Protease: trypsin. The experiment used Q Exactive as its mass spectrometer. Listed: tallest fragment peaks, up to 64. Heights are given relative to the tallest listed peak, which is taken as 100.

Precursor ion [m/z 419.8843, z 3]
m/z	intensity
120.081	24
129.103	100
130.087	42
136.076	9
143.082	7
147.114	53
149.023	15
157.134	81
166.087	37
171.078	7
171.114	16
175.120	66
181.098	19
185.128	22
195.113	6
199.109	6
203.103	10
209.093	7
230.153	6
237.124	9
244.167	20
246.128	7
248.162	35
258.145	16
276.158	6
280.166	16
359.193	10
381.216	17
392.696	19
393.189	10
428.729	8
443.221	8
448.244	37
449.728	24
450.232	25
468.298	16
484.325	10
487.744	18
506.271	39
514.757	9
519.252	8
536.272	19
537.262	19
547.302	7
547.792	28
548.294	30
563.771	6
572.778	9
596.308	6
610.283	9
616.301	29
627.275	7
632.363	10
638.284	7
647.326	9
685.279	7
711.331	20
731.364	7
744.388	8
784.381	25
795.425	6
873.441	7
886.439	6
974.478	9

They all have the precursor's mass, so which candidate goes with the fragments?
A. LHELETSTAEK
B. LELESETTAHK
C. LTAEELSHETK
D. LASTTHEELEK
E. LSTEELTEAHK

Answer: D
Matches (b and y ions) = 4 for A, 3 for B, 4 for C, 9 for D and 3 for E.

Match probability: 0.99
Labelled peaks: y_1-H2O = 129.103 | a_2 = 157.134 | y_1 = 147.114 | y_1-NH3 = 130.087 | y_6 = 784.381 | b_2 = 185.128 | a_3 = 244.167 | y_9^2+ = 537.262 | y_6^2+ = 392.696 | y_2-H2O = 258.145 | y_5 = 647.326 | y_10^2+ = 572.778 | y_7^2+ = 443.221 | y_10-H2O^2+ = 563.771 | y_2 = 276.158